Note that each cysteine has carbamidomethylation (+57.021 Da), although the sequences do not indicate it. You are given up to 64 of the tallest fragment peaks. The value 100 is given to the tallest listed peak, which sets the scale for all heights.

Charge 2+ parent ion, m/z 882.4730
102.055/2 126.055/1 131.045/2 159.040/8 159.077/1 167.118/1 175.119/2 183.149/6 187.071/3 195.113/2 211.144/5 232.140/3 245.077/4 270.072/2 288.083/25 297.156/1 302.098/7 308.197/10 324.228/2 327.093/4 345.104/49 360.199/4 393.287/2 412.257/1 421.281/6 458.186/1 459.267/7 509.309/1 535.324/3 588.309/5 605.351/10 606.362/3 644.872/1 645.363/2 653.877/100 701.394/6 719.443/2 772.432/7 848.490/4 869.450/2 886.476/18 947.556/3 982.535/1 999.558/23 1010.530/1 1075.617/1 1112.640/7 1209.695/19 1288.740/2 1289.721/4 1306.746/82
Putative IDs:
  [Carbamyl]-DEGLPPILNALEVQGR - 0.99
Error: +5.7 ppm | Matched intensity: 94% | Cleavages seen: 15 of 15 | Measured neutral mass: 1762.931 Da | Order taken from the database: none
Ion assignments:
102.055/2 [immonium E] 126.055/1 [unknown] 131.045/2 [a1] 159.040/8 [b1] 159.077/1 [internal EG-CO] 167.118/1 [internal PP-CO] 175.119/2 [y1] 183.149/6 [internal LP-CO] 187.071/3 [internal EG] 195.113/2 [internal PP] 211.144/5 [internal LP] 232.140/3 [y2] 245.077/4 [unknown] 270.072/2 [b2-H2O] 288.083/25 [b2] 297.156/1 [unknown] 302.098/7 [unknown] 308.197/10 [internal LPP] 324.228/2 [internal PIL] 327.093/4 [b3-H2O] 345.104/49 [b3] 360.199/4 [y3] 393.287/2 [unknown] 412.257/1 [internal ILNA] 421.281/6 [internal LPPI] 458.186/1 [b4] 459.267/7 [y4] 509.309/1 [internal PILNA] 535.324/3 [internal PPILN] 588.309/5 [y5] 605.351/10 [y11^2] 606.362/3 [internal PPILNA] 644.872/1 [y12-H2O^2] 645.363/2 [y12-NH3^2] 653.877/100 [y12^2] 701.394/6 [y6] 719.443/2 [unknown] 772.432/7 [y7] 848.490/4 [unknown] 869.450/2 [y8-NH3] 886.476/18 [y8] 947.556/3 [unknown] 982.535/1 [y9-NH3] 999.558/23 [y9] 1010.530/1 [unknown] 1075.617/1 [unknown] 1112.640/7 [y10] 1209.695/19 [y11] 1288.740/2 [y12-H2O] 1289.721/4 [y12-NH3] 1306.746/82 [y12]

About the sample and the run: organism=Homo sapiens. Sample conditions: clinical group: histologically normal; time: adult; material: esophagus; extract: basic reversed-phase peptide fractionation; method: basic reversed-phase fractionation, LTQ Orbitrap Velos; fraction: 16. The peptide ions were fragmented by HCD.